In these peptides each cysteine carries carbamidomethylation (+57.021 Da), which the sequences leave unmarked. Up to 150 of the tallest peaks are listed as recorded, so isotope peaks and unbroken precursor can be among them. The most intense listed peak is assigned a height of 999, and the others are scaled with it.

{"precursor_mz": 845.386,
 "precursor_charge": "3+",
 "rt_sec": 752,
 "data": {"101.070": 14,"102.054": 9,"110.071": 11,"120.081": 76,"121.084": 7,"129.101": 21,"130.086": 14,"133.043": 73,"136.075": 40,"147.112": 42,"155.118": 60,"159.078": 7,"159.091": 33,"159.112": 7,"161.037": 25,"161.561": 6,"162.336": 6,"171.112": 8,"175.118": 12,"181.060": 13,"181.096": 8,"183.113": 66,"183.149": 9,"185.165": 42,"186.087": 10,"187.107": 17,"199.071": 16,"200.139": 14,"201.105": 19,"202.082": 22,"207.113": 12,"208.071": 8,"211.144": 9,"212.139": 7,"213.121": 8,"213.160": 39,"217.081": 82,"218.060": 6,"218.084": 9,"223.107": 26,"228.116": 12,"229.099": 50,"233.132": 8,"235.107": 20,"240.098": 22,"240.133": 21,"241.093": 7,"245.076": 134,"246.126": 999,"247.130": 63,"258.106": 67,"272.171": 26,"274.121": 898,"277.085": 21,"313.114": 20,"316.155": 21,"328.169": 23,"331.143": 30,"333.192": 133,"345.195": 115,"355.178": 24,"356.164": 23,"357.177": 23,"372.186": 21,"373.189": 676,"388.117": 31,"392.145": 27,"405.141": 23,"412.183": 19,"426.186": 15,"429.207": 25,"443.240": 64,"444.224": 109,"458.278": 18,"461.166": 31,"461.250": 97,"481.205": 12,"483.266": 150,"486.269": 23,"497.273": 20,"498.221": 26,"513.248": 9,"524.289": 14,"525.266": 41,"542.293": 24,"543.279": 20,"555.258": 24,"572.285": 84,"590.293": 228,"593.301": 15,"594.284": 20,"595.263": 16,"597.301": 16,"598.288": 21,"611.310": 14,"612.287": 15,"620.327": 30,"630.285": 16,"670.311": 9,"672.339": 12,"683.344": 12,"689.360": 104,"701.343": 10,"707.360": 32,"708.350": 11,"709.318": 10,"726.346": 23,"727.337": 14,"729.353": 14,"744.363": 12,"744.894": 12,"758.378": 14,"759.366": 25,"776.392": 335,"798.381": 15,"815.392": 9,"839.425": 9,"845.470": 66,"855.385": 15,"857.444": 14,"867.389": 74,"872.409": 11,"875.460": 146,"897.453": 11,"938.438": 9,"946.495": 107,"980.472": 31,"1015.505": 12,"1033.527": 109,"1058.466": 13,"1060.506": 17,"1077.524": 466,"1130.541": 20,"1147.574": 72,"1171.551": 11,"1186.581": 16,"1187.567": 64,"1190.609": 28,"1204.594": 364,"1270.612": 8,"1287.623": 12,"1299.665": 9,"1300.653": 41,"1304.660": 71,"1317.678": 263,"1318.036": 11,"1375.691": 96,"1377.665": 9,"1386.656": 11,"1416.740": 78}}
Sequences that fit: {"DEFSYQEM[Oxidation]IANLPLCSHPNPR": "almost certain, 99%"}
Share of listed intensity explained: 18%
Cleavages seen: 14 of 20
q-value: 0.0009
Identified fragments: 1077.524: y9, 483.266: y4, 245.076: b2, 1375.691: y12, 217.081: a2, 120.081: imm. F, 867.389: y7, 133.043: imm. C(cam), 1304.660: y11, 136.075: imm. Y, 707.360: y6, 980.472: y8, 461.166: b4-H2O, 620.327: y5, 1190.609: y10, 392.145: b3, 272.171: y2, 1060.506: y9-NH3, 101.070: imm. Q, 1287.623: y11-NH3, 175.118: y1, 744.894: y13++, 110.071: imm. H, 218.084: a2 iso1, 102.054: imm. E, 938.438: y16-NH3++, 121.084: imm. F iso1

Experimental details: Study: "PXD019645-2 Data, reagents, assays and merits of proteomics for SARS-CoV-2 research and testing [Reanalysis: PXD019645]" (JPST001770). Proteins were digested with trypsin. Data were collected on Orbitrap Fusion Lumos.